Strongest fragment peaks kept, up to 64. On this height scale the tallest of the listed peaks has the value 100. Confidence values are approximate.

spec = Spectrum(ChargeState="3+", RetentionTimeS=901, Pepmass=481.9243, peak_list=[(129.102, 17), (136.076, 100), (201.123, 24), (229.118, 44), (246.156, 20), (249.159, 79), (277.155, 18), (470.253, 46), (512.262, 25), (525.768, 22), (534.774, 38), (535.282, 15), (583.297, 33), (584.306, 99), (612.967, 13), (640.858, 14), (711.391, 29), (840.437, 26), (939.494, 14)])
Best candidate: YIVEVEKAHEAR
Confidence: almost certain, 99%
Mods: none | Molecular formula: C64H102N18O20 | Theoretical neutral mass: 1442.7518 Da | Precursor mass error: -0.5 ppm | Matched intensity: 95% | Bond coverage: 10 of 11 | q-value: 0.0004 | Protein match: Rubrerythrin family protein (CPZ25_011190, A0A4P9C8N2) | Location: 131-142 | Organism: Eubacterium maltosivorans | Residues whose order the peaks leave open: A11-R12
Peak annotations: immonium Y = 136.076 | int VE-28 = 201.123 | int VE = 229.118 | y2 = 246.156 | a2 = 249.159 | b2 = 277.155 | y8^2+ = 470.253 | y4 = 512.262 | y9-18^2+ = 525.768 | y9^2+ = 534.774 | b9^2+ = 535.282 | y5 = 583.297 | y10^2+ = 584.306 | y11^2+ = 640.858 | y6 = 711.391 | y7 = 840.437 | y8 = 939.494

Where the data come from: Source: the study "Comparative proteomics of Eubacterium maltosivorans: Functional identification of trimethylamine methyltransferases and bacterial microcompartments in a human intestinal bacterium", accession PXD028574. The origin of the sample is Eubacterium maltosivorans. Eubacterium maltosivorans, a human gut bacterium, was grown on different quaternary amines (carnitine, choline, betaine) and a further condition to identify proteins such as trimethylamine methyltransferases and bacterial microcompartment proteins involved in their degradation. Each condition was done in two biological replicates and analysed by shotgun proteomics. Cell pellets were sonicated, reduced (DTT), denatured (urea), alkylated (acrylamide), cleaned up by PAC on speedbeads, trypsin-digested overnight; peptides analysed by nanoLC-MS/MS on an Orbitrap Exploris 480. Experimental condition: material: cells; medium: basal medium with 2.5 g/L peptone and 2.5 g/L yeast extract; time: late exponential phase. Protein cleavage by trypsin. Peptides were fragmented with HCD and the spectra were recorded on Orbitrap Exploris 480.